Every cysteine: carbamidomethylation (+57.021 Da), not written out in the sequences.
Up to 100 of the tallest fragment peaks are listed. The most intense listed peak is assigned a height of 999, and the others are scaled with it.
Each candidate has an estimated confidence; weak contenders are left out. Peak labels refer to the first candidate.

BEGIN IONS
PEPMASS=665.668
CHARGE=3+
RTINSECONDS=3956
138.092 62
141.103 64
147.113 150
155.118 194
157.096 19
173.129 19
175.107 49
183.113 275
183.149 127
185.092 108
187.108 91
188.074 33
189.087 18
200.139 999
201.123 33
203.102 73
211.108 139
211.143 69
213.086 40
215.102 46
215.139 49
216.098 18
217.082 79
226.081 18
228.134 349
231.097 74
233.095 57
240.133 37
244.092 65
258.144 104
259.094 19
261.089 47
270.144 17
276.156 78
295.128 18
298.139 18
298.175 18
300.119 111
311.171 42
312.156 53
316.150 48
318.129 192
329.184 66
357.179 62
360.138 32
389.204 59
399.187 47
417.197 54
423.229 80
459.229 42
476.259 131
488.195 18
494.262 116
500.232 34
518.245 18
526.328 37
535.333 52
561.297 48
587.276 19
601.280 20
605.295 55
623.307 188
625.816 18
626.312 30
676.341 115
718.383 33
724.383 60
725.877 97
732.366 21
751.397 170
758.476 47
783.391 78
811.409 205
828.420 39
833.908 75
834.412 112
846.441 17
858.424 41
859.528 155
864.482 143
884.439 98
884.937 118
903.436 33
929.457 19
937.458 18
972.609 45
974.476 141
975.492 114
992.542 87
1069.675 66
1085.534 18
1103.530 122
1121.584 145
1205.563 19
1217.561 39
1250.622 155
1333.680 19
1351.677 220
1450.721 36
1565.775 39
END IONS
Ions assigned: a2 at 200.14 | b2 at 228.13 | VT-H2O internal at 183.11 | y11 at 1351.68 | TTD internal at 318.13 | y5 at 623.31 | y6 at 751.40 | y10 at 1250.62 | y1 at 147.11 | y9 at 1121.58 | y7 at 864.48 | b2-NH3 at 211.11 | y4-H2O at 476.26 | y15++ isotope at 884.94 | y4 at 494.26 | y11++ at 676.34 | y14++ isotope at 834.41 | TTD-H2O internal at 300.12 | TT-H2O internal at 185.09 | y2-H2O at 258.14 | y15++ at 884.44 | y12++ at 725.88 | DV-CO internal at 187.11 | y8 at 992.54 | y3 at 423.23 | TD internal at 217.08 | y2 at 276.16 | y13++ at 783.39 | y14++ at 833.91 | TE internal at 231.10 | TT internal at 203.10 | b3 at 329.18 | y5-H2O at 605.30 | TTDV internal at 417.20 | y5++ at 312.16 | LT internal at 215.14 | TT-CO internal at 175.11 | TDV internal at 316.15 | y9++ at 561.30 | DV internal at 215.10 | b3-H2O at 311.17 | TE-H2O internal at 213.09 | y13 at 1565.78 | y12 at 1450.72 | EEQL internal at 500.23 | VT internal at 201.12 | TEE internal at 360.14 | b6-H2O at 626.31 | EE internal at 259.09 | VT-CO internal at 173.13 | y11-H2O at 1333.68 | TDV-H2O internal at 298.14 | y10++ at 625.82 | TD-CO internal at 189.09
Candidate peptides: {"NLTTDVTEEQLKEAFEK": 0.99}
PTMs: none
Theoretical neutral mass: 1993.9844 Da
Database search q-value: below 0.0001
Protein: RRM domain-containing protein (DPMN_042834, A0A9D4HZ43)
Location: 342-358
Neutral mass: 1993.982 Da
Residues whose order the peaks leave open: N1-L2
Probably co-isolated: INEYSTFPFGR, 2+, precursor 665.83. Ions: b3 at 357.18 | y6 at 724.38 | y7 at 811.41 | y8 at 974.48 | y10 at 1217.56

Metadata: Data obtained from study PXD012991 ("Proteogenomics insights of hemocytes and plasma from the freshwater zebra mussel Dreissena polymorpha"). Organism: Dreissena polymorpha. The digest was prepared with trypsin. Mass spectrometer: Q Exactive.